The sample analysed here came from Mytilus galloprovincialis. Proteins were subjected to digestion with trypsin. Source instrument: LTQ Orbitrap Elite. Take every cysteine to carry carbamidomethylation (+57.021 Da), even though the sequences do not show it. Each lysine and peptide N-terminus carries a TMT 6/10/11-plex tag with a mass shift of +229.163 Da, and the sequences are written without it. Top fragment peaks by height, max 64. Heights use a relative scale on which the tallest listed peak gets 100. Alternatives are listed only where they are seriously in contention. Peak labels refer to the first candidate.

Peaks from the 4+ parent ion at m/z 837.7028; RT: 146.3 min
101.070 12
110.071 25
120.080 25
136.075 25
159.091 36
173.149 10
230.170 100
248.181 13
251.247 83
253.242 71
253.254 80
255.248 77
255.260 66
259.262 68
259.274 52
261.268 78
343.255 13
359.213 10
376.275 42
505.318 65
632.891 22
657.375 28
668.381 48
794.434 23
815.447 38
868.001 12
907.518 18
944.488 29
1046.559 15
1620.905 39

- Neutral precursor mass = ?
  By the relation M = (m/z − 1.00728) × 4, M is 3346.782 Da.

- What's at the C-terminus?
  Lysine, K.

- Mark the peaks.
  m/z 376.28: y1 +K
m/z 505.32: y2 +E
m/z 668.38: y3 +Y
m/z 815.45: y4 +F
m/z 944.49: y5 +E
m/z 359.21: b1 +E
m/z 657.38: b4 +LAN
m/z 794.43: b5 +H
m/z 907.52: b6 +L
m/z 632.89: b7(2+) +K
m/z 1620.91: b11
m/z 1046.56: b15(2+)
m/z 101.07: immonium Q
m/z 110.07: immonium H
m/z 120.08: immonium F
m/z 136.08: immonium Y
m/z 159.09: immonium W
m/z 230.17: tag ion

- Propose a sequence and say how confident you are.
  - ELANHLKPSGDLWGDQALEFYEK (confidence 99%)

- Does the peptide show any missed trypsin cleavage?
  Missed cleavages: none.

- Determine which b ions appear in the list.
  b1, b4, b5, b6, b7, b11 and b15.

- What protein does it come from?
  Kalirin (MGAL_10B021870, A0A8B6HHY4), residues 415 to 437.